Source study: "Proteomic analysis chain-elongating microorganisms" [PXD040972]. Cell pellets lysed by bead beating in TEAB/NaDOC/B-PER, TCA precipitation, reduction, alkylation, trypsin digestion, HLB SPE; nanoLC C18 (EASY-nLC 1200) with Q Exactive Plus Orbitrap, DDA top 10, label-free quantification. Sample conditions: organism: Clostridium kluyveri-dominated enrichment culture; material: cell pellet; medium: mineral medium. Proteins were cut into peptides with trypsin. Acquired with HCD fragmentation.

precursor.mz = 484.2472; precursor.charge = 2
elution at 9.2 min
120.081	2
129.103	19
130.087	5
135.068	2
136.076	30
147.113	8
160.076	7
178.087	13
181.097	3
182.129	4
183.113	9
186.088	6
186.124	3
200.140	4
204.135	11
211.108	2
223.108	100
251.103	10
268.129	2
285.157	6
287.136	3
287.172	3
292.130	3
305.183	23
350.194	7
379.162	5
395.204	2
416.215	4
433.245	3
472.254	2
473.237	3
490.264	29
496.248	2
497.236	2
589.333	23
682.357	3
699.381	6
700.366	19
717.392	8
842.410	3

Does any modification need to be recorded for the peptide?
No, none.

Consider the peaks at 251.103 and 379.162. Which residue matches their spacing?
They sit 128.059 apart, and that matches glutamine (Q) (residue mass 128.059).

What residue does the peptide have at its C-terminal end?
Lysine (K)

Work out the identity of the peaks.
147.113 -> y1 | 204.135 -> y2 | 305.183 -> y3 | 433.245 -> y4 | 490.264 -> y5 | 589.333 -> y6 | 717.392 -> y7 | 251.103 -> b2 | 379.162 -> b3 | 129.103 -> y1-H2O | 130.087 -> y1-NH3 | 186.124 -> y2-H2O | 287.172 -> y3-H2O | 416.215 -> y4-NH3 | 472.254 -> y5-H2O | 473.237 -> y5-NH3 | 699.381 -> y7-H2O | 700.366 -> y7-NH3 | 350.194 -> y7-H2O²⁺ | 223.108 -> a2 | 186.088 -> GQ internal | 285.157 -> QVG internal | 287.136 -> GQT internal | 292.130 -> YQ internal | 136.076 -> imm(Y)

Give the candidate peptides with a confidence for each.
SYQVGQTGK (99%)

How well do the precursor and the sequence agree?
The expected m/z is 484.2458, making the error +2.9 ppm.

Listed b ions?
b2 and b3.